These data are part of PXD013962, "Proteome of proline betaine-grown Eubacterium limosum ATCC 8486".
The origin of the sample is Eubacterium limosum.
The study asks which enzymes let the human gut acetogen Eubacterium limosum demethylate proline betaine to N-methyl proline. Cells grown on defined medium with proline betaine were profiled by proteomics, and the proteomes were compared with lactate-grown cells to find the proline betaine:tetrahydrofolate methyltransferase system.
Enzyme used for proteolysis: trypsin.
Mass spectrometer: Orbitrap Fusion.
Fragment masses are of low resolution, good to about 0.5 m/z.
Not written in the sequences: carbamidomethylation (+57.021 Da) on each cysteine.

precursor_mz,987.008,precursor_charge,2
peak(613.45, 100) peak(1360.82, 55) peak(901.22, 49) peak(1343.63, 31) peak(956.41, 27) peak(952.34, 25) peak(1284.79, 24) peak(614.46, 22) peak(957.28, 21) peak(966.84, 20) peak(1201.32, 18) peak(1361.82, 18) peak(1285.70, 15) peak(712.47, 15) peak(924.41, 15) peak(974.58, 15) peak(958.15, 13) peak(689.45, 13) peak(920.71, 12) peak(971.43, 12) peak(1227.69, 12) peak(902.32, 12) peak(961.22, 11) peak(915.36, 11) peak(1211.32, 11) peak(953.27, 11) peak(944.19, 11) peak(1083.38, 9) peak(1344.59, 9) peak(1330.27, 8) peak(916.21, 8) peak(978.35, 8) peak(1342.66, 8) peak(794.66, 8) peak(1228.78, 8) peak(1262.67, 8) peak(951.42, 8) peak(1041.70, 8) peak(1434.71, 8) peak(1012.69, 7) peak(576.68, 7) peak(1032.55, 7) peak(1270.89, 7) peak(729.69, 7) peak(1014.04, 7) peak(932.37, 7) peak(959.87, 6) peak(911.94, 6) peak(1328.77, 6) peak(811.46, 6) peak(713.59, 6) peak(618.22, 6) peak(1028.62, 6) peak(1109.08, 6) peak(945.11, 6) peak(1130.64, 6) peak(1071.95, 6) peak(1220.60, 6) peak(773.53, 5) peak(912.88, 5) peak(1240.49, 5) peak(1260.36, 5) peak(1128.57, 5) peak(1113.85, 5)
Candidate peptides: {"AYINNLGWDDVVPEVLR": "99%"}
Chemical formula: C90H137N23O27; Intensity explained: 42%; Backbone bonds with an ion: 6 of 16; Protein: Alpha-1,4 glucan phosphorylase (B2M23_07180, A0AAC9QTC6); Position in protein: 79-95
Assigned peaks: 613.45 [y5]; 712.47 [y6]; 811.46 [y7]; 1041.70 [y9]; 1227.69 [y10]; 1284.79 [y11]; 689.45 [b6]; 1360.82 [b12]; 1342.66 [b12-H2O]; 1343.63 [b12-NH3]; 978.35 [precursor-H2O(2+)]; 614.46 [y5 isotope]; 713.59 [y6 isotope]; 1228.78 [y10 isotope]; 1285.70 [y11 isotope]; 1344.59 [b12-NH3 isotope]; 1361.82 [b12 isotope]